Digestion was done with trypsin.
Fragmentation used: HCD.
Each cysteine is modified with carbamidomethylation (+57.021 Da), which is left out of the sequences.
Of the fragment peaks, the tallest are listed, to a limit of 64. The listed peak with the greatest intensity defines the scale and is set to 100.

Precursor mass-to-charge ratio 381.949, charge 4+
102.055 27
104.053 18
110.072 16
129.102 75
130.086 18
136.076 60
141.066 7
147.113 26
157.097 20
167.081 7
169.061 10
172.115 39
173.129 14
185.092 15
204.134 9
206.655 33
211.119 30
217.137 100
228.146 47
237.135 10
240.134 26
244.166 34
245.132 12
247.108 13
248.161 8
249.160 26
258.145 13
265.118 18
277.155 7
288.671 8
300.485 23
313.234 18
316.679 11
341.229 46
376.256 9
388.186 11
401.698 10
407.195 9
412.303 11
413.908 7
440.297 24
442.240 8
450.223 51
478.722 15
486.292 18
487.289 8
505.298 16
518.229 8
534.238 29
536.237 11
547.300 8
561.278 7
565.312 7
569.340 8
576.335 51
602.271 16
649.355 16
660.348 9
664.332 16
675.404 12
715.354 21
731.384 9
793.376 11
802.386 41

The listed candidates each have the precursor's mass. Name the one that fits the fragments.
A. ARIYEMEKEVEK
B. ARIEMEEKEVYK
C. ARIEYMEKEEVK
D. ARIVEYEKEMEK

Answer: D
Tally of matched b and y ions: 4 for A, 3 for B, 4 for C and 10 for D.

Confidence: high
Fragment assignments: 147.113 y1; 407.195 y3; 536.237 y4; 664.332 y5; 793.376 y6; 478.722 y7++; 228.146 b2; 341.229 b3; 440.297 b4; 569.340 b5; 129.102 y1-H2O; 130.086 y1-NH3; 258.145 y2-H2O; 518.229 y4-H2O; 388.186 y6-H2O++; 534.238 y8-H2O++; 211.119 b2-NH3; 313.234 a3; 412.303 a4; 102.055 imm(E); 104.053 imm(M); 136.076 imm(Y)
Probably mixed in: EGVVHGVATVAEKTK (4+, m/z 381.97): 248.161 y2; 376.256 y3; 505.298 y4; 576.335 y5; 675.404 y6